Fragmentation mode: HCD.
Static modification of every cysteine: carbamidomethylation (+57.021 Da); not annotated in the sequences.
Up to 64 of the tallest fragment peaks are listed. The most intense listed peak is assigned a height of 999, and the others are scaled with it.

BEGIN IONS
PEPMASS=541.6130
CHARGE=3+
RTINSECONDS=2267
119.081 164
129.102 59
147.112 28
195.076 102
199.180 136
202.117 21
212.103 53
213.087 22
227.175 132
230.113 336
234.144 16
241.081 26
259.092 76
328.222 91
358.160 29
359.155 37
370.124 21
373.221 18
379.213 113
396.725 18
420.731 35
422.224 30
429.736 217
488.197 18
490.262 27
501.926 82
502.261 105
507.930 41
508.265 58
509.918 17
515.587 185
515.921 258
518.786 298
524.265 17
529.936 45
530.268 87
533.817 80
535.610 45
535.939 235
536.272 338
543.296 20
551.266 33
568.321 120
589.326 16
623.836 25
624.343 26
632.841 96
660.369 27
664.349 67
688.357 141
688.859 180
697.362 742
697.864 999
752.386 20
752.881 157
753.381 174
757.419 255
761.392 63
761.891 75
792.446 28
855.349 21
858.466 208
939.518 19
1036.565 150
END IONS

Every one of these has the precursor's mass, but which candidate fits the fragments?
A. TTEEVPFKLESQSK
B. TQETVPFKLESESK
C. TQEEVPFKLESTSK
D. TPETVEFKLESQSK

Choice C (TQEEVPFKLESTSK). Tally of matched b and y ions: 3 for A, 7 for B, 17 for C and 3 for D.

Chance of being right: 99%
Explained peaks:
129.102  y1-H2O
147.112  y1
202.117  a2
212.103  b2-H2O
213.087  b2-NH3
230.113  b2
234.144  y2
241.081  int EE-H2O
259.092  int EE
358.160  int EEV
359.155  b3
373.221  int PFK
396.725  y7++
422.224  y4
488.197  b4
507.930  y13+++
508.265  y13+++ 13C
518.786  y9++
535.610  precursor-H2O+++
535.939  precursor-NH3+++
536.272  precursor-NH3+++ 13C
551.266  y5
568.321  y10++
623.836  y11-H2O++
624.343  y11-H2O++ 13C
632.841  y11++
664.349  y6
688.357  y12-H2O++
688.859  y12-H2O++ 13C
697.362  y12++
697.864  y12++ 13C
752.386  y13-H2O++
752.881  y13-NH3++
753.381  y13-NH3++ 13C
761.392  y13++
761.891  y13++ 13C
792.446  y7
939.518  y8
1036.565  y9